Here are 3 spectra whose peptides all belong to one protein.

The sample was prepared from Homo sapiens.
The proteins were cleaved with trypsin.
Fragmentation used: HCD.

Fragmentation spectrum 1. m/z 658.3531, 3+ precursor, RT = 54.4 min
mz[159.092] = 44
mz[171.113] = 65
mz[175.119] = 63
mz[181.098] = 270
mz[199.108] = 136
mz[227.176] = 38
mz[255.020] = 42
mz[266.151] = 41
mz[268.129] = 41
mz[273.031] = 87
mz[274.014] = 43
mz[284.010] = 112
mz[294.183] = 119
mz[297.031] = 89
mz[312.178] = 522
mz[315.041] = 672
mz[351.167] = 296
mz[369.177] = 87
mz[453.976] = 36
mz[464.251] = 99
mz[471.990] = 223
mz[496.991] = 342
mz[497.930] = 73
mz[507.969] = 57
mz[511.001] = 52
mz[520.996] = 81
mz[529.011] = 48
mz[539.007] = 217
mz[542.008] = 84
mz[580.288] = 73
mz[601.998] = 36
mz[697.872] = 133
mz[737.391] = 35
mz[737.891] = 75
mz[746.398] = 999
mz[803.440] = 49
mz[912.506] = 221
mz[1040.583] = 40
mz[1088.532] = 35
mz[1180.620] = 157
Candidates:
* (ac)-GAPTLPPAWQPFLKDHR 99%
Peak annotations: y12++ at 746.398; y2+ at 312.178; b4-H2O+ at 351.167; int PT-H2O at 181.098; y7+ at 912.506; int PT at 199.108; y11++ at 697.872; b5-H2O+ at 464.251; b4+ at 369.177; y12-NH3++ at 737.891; int PPAWQ at 580.288; int PT-CO at 171.113; y1+ at 175.119; Imm-W at 159.092; b3+ at 268.129; int PPA at 266.151; y12-H2O++ at 737.391

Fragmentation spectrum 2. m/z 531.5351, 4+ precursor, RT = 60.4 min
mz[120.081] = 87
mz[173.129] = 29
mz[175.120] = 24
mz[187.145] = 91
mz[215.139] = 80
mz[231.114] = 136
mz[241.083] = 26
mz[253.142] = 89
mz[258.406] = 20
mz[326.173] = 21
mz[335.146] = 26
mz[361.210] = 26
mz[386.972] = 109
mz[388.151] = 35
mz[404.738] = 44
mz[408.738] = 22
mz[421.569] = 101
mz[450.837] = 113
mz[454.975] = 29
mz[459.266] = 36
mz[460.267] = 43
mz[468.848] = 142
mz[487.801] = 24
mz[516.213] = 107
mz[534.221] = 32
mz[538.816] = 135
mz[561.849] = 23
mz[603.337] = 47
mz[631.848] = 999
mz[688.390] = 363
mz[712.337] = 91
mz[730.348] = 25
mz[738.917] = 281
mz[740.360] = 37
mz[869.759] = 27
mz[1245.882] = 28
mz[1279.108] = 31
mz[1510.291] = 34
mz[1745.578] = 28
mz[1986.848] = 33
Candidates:
* QFEELTLGEFLKLDRER 99%
Peak annotations: y10++ at 631.848; y11++ at 688.390; y12++ at 738.917; y8++ at 538.816; b4-H2O+ at 516.213; y10+++ at 421.569; int LT-CO at 187.145; Imm-F at 120.081; int LT at 215.139; y9++ at 603.337; y3+ at 460.267; y11+++ at 459.266; b3-NH3+ at 388.151; b4+ at 534.221; b6-H2O+ at 730.348; y1+ at 175.120; y6++ at 408.738

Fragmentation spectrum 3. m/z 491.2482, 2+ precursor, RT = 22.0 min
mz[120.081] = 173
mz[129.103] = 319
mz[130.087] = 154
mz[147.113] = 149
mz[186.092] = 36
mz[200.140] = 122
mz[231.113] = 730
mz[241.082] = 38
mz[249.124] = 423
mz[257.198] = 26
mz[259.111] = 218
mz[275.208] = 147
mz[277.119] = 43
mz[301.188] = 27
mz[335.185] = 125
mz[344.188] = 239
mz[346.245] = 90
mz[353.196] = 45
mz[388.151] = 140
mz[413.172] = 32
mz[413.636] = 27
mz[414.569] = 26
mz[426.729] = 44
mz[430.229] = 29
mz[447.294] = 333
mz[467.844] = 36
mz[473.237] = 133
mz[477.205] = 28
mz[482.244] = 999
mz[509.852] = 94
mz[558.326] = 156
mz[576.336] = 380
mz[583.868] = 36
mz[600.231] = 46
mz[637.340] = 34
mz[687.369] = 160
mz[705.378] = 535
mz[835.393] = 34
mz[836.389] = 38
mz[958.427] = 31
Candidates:
* EFEETAKK 99%
Peak annotations: parent-H2O++ at 482.244; y6+ at 705.378; a2+ at 249.124; y5+ at 576.336; y4+ at 447.294; y1-H2O+ at 129.103; y6-H2O++ at 344.188; b2-H2O+ at 259.111; Imm-F at 120.081; y6-H2O+ at 687.369; y5-H2O+ at 558.326; y1-NH3+ at 130.087; y1+ at 147.113; y2+ at 275.208; b3-H2O+ at 388.151; int AK at 200.140; y3+ at 346.245; y6++ at 353.196; y7++ at 426.729; b2+ at 277.119; b7+ at 835.393; int ETAK at 430.229; int TAK at 301.188; y2-H2O+ at 257.198

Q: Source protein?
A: Baculoviral IAP repeat-containing protein 5 (BIRC5, O15392).

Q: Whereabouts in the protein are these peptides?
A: GAPTLPPAWQPFLKDHR (2-18), QFEELTLGEFLKLDRER (92-108), EFEETAKK (123-130).

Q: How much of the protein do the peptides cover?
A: That is 42 of 142 residues, so 30%.